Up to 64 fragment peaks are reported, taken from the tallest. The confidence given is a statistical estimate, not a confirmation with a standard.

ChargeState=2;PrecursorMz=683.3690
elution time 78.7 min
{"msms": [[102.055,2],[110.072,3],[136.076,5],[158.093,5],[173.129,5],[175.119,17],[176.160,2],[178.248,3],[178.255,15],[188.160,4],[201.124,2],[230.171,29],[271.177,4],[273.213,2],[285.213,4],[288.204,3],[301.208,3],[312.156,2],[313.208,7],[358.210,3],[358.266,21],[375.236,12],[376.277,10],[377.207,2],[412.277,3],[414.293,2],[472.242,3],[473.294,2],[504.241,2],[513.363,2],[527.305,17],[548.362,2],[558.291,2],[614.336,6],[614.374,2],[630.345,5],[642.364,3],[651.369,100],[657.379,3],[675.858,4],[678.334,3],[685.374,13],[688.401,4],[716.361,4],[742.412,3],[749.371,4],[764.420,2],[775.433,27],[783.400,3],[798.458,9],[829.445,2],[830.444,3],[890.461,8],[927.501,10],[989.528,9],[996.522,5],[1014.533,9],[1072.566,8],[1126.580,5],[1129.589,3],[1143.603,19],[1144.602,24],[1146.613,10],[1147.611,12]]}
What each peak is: 175.12: y1 | 288.20: y2 | 375.24: y3 | 688.40: y6 | 775.43: y7 | 890.46: y8 | 989.53: y9 | 377.21: b1 | 678.33: b4 | 749.37: b5 | 158.09: y1-NH3 | 271.18: y2-NH3 | 358.21: y3-NH3 | 412.28: b2-CH4SO | 527.31: b3-CH4SO | 614.34: b4-CH4SO | 685.37: b5-CH4SO | 798.46: b6-CH4SO | 927.50: b7-CH4SO | 1014.53: b8-CH4SO | 651.37: parent-CH4SO++ | 102.06: immonium E | 230.17: cleaved tag
Candidate: [TMT6plex]-M[Oxidation]VDSALESLR
Assignment confidence: high
Mods: a TMT 6/10/11-plex tag on the N-terminus and oxidation on M1
Molecular formula: C54[13C]4H101N14[15N]O20S
Monoisotopic mass: 1364.7173 Da
Mass error: +4.5 ppm
Share of listed intensity explained: 57%
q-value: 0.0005
Protein: GTPase Era (era, B8FUL0)
Location: 81-90
Organism: Desulfitobacterium hafniense
Observed mass: 1364.723 Da
Stretches of unproven order: L6-E7

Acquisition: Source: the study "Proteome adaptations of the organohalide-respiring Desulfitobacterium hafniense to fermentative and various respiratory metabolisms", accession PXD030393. The sample was obtained from Desulfitobacterium hafniense DCB-2. Sample details: strain: DCB-2; material: cells; extract: OFF-Gel peptide fraction; fraction: 01. Digested with trypsin. The fragmentation method was HCD, and the measurements were made on Orbitrap Fusion Lumos.